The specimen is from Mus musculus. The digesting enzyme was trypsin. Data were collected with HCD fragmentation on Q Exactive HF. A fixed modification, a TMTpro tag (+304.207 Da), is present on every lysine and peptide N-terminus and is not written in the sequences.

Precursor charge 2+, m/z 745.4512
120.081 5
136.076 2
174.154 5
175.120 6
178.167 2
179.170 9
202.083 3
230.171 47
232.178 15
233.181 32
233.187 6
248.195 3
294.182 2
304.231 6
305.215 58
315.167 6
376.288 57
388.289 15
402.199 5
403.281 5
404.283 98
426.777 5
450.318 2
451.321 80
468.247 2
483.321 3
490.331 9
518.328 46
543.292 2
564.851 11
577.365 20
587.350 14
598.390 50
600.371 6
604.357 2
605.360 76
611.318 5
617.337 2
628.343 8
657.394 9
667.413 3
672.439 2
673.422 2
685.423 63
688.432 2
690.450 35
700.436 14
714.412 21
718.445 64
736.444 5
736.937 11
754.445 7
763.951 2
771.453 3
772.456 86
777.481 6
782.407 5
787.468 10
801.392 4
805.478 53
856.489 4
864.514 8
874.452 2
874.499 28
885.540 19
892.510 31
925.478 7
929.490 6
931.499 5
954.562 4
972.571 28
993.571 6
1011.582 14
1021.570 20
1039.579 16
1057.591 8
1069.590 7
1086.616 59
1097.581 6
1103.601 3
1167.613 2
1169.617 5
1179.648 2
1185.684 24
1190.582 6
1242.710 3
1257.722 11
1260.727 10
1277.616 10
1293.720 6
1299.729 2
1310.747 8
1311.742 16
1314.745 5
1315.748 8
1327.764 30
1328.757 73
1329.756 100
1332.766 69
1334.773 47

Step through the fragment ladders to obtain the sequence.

The neutral mass is 1488.888 Da for the 2+ precursor at m/z 745.4512.

The y series goes from the C-terminus, and its starting value is water plus a proton (19.018):
y1 451.321: +432.303 = K(+304.21)
y2 598.390: +147.069 = F
y3 685.423: +87.033 = S
y4 772.456: +87.033 = S
y5 885.540: +113.084 = L/I
y6 972.571: +87.031 = S
y7 1086.616: +114.045 = N
From the last y ion to the intact peptide (MH+): 403.28 = V with the terminal +304.21

Take a proton (1.007) as the start and read the b series from the N-terminus:
b1 404.283: +403.276 = V with the terminal +304.21
b2 518.328: +114.045 = N
b3 605.360: +87.032 = S
b4 718.445: +113.085 = L/I
b5 805.478: +87.033 = S
b6 892.510: +87.032 = S
b7 1039.579: +147.069 = F
The gap from the last b ion to the whole peptide (MH+, less water) is 432.31, which corresponds to K(+304.21)

Sequence matched: VNSLSSFK (theoretical mass 1488.880 Da). The masses do not tell L from I, so that choice is not read from the ladders.

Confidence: 0.99
Explained peaks: 451.321 (y1); 598.390 (y2); 685.423 (y3); 772.456 (y4); 885.540 (y5); 972.571 (y6); 1086.616 (y7); 404.283 (b1); 518.328 (b2); 605.360 (b3); 718.445 (b4); 805.478 (b5); 892.510 (b6); 1039.579 (b7); 667.413 (y3-H2O); 754.445 (y4-H2O); 954.562 (y6-H2O); 1069.590 (y7-NH3); 587.350 (b3-H2O); 700.436 (b4-H2O); 787.468 (b5-H2O); 874.499 (b6-H2O); 1021.570 (b7-H2O); 376.288 (a1); 490.331 (a2); 577.365 (a3); 690.450 (a4); 777.481 (a5); 864.514 (a6); 1011.582 (a7); 736.444 (precursor-H2O(2+)); 736.937 (precursor-NH3(2+)); 202.083 (NS internal); 315.167 (NSL internal); 402.199 (NSLS internal); 120.081 (imm(F)); 305.215 (cleaved tag)